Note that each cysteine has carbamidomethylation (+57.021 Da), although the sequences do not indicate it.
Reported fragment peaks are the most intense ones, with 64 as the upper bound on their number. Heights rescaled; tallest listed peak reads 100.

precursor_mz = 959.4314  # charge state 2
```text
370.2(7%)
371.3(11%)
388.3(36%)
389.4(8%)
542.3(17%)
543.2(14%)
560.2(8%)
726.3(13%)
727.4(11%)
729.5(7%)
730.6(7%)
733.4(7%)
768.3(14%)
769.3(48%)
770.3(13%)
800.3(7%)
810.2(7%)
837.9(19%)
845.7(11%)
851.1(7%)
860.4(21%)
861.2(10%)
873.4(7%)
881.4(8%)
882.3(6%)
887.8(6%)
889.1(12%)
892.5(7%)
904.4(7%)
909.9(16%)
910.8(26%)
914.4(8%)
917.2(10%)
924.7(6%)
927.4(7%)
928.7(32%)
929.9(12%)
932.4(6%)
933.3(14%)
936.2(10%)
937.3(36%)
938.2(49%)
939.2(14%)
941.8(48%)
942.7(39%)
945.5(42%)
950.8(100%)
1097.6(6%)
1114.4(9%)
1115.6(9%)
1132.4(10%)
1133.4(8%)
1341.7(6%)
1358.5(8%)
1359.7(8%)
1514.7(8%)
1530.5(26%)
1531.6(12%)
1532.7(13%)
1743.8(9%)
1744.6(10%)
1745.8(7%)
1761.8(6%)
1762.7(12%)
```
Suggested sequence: no confident match
Measured neutral mass: 1916.848 Da

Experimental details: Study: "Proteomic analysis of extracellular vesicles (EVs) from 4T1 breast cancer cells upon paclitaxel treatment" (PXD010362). Source organism: Mus musculus. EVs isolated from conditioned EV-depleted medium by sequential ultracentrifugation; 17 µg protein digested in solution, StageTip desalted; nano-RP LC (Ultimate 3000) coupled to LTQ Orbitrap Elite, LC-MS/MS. Conditions of this sample: strain: 4T1; material: extracellular vesicles; treatment: paclitaxel; time: 72 h; medium: EV-depleted medium with 5% FBS. The spectra were recorded on LTQ Orbitrap Elite. Expect fragment mass errors of up to 0.5 m/z.